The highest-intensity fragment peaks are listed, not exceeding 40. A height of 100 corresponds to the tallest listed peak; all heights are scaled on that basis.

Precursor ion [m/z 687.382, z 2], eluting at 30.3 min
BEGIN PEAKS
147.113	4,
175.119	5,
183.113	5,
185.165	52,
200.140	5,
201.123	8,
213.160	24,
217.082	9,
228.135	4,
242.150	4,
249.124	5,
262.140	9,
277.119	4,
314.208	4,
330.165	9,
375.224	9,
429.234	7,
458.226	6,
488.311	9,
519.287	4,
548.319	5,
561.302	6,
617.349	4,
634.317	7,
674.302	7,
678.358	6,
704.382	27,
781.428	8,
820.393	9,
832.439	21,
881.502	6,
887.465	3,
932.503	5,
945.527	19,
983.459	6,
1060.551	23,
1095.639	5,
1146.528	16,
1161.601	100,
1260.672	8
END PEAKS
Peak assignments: 147.113: y1 +K; 262.140: y2 +D; 375.224: y3 +I; 488.311: y4 +I; 617.349: y5 +E; 704.382: y6 +S; 832.439: y7 +Q; 945.527: y8 +L; 1060.551: y9 +D; 1161.601: y10 +T; 1260.672: y11 +V; 213.160: b2 +LV; 314.208: b3 +T; 429.234: b4 +D; 185.165: a2; 183.113: internal-VT-H2O; 201.123: internal-VT; 217.082: internal-TD; 242.150: internal-LQ; 330.165: internal-TDL; 458.226: internal-TDLQ
Possible identities: {"LVTDLQSEIIDK": "99%"}
Modified residues: none
Formula: C60H104N14O22
Explained intensity: 76%
Backbone bonds with an ion: 11 of 11
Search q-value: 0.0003

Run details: The biological source of the sample is Arabidopsis thaliana. The protease used was trypsin.